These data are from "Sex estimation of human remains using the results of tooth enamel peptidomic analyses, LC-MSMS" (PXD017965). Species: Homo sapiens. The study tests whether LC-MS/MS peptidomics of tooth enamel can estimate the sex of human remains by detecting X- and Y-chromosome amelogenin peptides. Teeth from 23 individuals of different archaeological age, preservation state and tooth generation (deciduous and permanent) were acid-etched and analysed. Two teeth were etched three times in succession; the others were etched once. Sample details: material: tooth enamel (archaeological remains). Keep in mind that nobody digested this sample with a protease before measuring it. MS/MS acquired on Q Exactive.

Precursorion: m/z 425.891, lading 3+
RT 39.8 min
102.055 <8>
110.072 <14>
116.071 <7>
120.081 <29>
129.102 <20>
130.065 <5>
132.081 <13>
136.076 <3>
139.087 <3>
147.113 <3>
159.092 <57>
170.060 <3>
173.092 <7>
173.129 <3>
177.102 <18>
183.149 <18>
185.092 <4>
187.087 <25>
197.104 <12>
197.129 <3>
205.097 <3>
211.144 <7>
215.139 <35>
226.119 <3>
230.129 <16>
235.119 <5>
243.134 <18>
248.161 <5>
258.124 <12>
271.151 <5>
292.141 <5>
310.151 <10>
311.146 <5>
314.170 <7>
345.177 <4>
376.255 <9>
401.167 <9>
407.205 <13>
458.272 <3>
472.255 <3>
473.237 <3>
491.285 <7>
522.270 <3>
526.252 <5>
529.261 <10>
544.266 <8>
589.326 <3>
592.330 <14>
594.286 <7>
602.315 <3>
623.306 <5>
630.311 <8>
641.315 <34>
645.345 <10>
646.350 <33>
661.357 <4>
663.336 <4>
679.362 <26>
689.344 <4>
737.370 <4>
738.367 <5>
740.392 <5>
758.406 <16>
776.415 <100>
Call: LEAWPSTDKTK 99%
Mods: none | Elemental formula: C57H90N14O19 | Theoretical neutral mass: 1274.6507 Da | Share of listed intensity explained: 53% | Bonds covered: 9 of 10 | Neutral mass: 1274.651 Da | Residues whose order the peaks leave open: L1-E2
Marked peaks: 776.415 = y7 | 159.092 = W immonium | 215.139 = a2 | 679.362 = y6 | 129.102 = y1-H2O | 243.134 = b2 | 230.129 = internal AW-CO | 758.406 = y7-H2O | 592.330 = y5 | 258.124 = internal AW | 529.261 = internal PSTDK | 376.255 = y3 | 401.167 = internal PSTD | 102.055 = E immonium | 630.311 = internal PSTDKT | 314.170 = b3 | 116.071 = y2-NH3(2+) | 491.285 = y4 | 248.161 = y2 | 345.177 = internal TDK | 661.357 = y6-H2O | 185.092 = internal PS | 147.113 = y1 | 473.237 = y8-NH3(2+)